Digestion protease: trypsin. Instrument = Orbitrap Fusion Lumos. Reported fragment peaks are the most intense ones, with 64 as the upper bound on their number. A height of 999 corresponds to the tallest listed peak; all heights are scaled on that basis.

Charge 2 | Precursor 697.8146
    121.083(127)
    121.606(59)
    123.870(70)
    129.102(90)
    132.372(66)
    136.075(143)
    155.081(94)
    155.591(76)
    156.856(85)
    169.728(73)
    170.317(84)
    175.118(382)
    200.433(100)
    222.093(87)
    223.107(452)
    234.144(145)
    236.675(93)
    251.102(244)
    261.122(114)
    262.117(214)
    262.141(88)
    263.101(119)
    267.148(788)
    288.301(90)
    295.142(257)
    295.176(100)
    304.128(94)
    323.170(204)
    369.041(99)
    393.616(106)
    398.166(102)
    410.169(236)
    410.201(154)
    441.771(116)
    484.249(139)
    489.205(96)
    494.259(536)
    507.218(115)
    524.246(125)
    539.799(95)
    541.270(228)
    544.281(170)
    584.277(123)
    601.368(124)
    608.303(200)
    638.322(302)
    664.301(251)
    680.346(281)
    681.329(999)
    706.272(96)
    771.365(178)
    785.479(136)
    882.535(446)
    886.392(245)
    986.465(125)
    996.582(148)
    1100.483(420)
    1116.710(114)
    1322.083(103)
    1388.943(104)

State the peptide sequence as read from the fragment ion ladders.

The 2+ precursor ion, m/z 697.8146, has neutral mass 1393.615 Da.

y ions in order from the C-terminus, measured from water plus a proton (19.018):
y2 234.144: +215.126 = tentatively K + S, order unknown
y4 494.259: +260.115 = tentatively L/I + M(+15.99), or P + Y, order unknown
y5 608.303: +114.044 = N
y6 771.365: +163.062 = Y
y7 886.392: +115.027 = D
y9 1100.483: +214.091 = tentatively D + V, order unknown
Interval from the last y ion to the full peptide (MH+): 294.14 = tentatively F + F

b series | from N-terminus | start H+ (1.007):
b2 295.142: +294.135 = tentatively F + F
b3 410.169: +115.027 = D

Given the precursor mass, the b ion at 410.169 and the y ion at 886.392 break bonds that are 99.07 apart: V

Partial sequence: {294.135}DVDYN{260.115}{215.126}.

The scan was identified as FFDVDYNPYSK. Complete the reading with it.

- FF: calculated 294.137, observed 294.135
- PY: calculated 260.116, observed 260.115
- SK: calculated 215.127, observed 215.126
Whole peptide: calculated 1393.619 Da, measured 1393.615.

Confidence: confident
Identified fragments:
129.102	y1-H2O
136.075	imm. Y
234.144	y2
267.148	a2
295.142	b2
410.169	b3
494.259	y4
608.303	y5
771.365	y6
886.392	y7
1100.483	y9
Probable co-eluting peptide: SYFNPLAVQNIK, 2+, precursor 697.37. Ions: b2 251.102, b3 398.166, y5 601.368, y8 882.535, y9 996.582